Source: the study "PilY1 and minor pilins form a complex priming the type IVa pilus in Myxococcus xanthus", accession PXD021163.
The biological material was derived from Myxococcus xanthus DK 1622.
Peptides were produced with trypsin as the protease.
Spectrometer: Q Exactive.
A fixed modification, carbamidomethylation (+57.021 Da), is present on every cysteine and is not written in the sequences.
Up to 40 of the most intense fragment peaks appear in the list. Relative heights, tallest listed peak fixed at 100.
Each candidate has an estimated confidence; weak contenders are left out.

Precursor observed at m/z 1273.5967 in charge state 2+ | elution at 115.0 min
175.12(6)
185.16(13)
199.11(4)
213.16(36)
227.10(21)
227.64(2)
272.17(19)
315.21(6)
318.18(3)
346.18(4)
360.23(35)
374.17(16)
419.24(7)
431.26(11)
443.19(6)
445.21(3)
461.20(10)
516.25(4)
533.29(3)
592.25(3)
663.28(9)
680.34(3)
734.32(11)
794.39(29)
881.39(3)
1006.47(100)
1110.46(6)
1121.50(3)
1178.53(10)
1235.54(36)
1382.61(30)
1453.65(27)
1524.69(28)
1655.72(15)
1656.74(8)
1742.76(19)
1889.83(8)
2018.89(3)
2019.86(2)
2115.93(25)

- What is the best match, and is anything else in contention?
  LVFAPEFSMAAFGGDPDNFNFPR
Match confidence: 99%

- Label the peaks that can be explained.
    175.12 y1
  185.16 a2
  199.11 int(PE-CO)
  213.16 b2
  227.10 int(PE)
  272.17 y2
  318.18 int(VFA)
  360.23 b3
  374.17 int(PEF)
  419.24 y3
  431.26 b4
  445.21 int(FAPE)
  461.20 int(PEFS)
  533.29 y4
  663.28 int(PEFSMA)
  794.39 y6
  1006.47 y8
  1121.50 y9
  1178.53 y10
  1235.54 y11
  1382.61 y12
  1453.65 y13
  1524.69 y14
  1655.72 y15
  1742.76 y16
  1889.83 y17
  2018.89 y18
  2115.93 y19

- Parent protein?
  Dipeptidyl-peptidase (MXAN_0870, Q1DDZ2), residues 185 to 207.

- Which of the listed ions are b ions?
  b2, b3 and b4.